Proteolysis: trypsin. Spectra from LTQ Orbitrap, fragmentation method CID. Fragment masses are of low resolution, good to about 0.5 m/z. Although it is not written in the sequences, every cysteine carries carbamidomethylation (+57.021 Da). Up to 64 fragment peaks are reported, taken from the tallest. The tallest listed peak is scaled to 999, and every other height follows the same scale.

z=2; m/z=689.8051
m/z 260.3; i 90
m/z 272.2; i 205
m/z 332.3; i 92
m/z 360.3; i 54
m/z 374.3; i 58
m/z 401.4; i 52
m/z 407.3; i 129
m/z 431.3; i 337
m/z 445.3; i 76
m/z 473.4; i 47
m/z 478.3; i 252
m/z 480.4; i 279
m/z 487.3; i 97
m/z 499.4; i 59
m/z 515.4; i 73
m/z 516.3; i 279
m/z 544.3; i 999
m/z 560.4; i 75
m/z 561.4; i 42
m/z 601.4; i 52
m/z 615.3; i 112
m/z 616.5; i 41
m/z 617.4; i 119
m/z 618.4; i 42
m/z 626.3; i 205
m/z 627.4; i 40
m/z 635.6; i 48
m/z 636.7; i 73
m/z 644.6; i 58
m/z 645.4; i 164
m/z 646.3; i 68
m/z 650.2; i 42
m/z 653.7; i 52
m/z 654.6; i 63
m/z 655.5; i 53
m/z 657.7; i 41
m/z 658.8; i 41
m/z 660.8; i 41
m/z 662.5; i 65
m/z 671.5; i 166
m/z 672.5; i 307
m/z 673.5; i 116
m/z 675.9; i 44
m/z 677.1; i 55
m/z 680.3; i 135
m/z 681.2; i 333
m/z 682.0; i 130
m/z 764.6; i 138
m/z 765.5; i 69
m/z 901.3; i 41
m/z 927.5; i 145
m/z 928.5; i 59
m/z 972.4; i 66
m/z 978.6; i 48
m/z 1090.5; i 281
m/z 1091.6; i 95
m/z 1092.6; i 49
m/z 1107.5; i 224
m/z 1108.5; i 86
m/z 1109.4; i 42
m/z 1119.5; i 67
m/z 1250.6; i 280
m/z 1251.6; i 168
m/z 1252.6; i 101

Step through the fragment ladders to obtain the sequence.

Precursor neutral mass is 1377.596 Da (m/z 689.8051, charge state 2+).

In the y series, reading runs from the C-terminus and begins at water plus a proton (19.018):
y2 272.2: +253.2 = tentatively P + R, order unknown
y3 401.4: +129.2 = E
y5 617.4: +216.0 = tentatively D + T, or E + S, order unknown
y6 764.6: +147.2 = F
y7 927.5: +162.9 = Y
y8 1090.5: +163.0 = Y
y9 1250.6: +160.1 = C(+57.02)
Interval from the last y ion to the full peptide (MH+): 128.0 = K/Q

b series | from N-terminus | start H+ (1.007):
b(n) 615.3: +614.3 = a gap that this step does not resolve
b(n) 978.6: +363.3 = a gap that this step does not resolve
b(n) 1107.5: +128.9 = E
Remainder from the last b ion to MH+ minus water: 253.1 = tentatively P + R, order unknown

What the steps support is (K/Q)CYYF{216.0}E{253.2}; they leave the rest open.

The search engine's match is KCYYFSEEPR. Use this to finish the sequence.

216.0 Da is SE, whose residues add up to 216.075.
253.2 Da is PR, whose residues add up to 253.154.
The peptide's calculated mass is 1377.602 Da.

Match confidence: 99%
Marked peaks:
- 272.2: y2
- 401.4: y3
- 615.3: b4
- 617.4: y5
- 618.4: y5+i
- 681.2: precursor-18^2
- 764.6: y6
- 765.5: y6+i
- 927.5: y7
- 928.5: y7+i
- 978.6: b7
- 1090.5: y8
- 1091.6: y8+i
- 1107.5: b8
- 1108.5: b8+i
- 1250.6: y9
- 1251.6: y9+i